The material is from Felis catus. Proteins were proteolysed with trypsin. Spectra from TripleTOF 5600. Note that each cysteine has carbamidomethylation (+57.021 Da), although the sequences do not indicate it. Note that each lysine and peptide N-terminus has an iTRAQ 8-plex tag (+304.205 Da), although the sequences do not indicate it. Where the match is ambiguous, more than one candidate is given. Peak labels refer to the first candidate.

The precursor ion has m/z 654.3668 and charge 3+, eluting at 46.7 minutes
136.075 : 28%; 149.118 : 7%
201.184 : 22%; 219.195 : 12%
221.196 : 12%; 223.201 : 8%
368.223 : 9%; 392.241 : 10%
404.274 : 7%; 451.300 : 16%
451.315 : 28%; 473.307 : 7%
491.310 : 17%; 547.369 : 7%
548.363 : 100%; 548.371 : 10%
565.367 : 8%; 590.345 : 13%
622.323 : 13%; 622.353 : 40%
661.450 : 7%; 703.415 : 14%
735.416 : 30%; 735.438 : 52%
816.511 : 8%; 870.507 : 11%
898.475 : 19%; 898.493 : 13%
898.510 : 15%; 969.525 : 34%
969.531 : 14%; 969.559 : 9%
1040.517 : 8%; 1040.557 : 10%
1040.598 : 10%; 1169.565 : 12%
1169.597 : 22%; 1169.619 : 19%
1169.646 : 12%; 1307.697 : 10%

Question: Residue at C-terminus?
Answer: Lysine, symbol K.

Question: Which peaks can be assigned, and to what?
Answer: {"y1": 451.32, "y2": 548.37, "y3": 661.45, "b1": 392.24, "b2": 491.31, "b3": 622.35, "b4": 735.44, "b5": 898.49, "b6": 969.53, "b7": 1040.56, "b8": 1169.62, "b2-H2O": 473.31, "imm Y": 136.08}

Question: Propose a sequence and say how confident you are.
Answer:
1. SVMLYAAEMIPK	0.99

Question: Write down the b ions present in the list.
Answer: b1, b2, b3, b4, b5, b6, b7 and b8.

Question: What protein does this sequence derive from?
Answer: Signal recognition particle 19 kDa protein (SRP19, A0ABI7Z606), residues 103 to 114.

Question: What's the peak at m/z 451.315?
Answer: That peak, m/z 451.315, is y1: the last residue (K), charge 1+.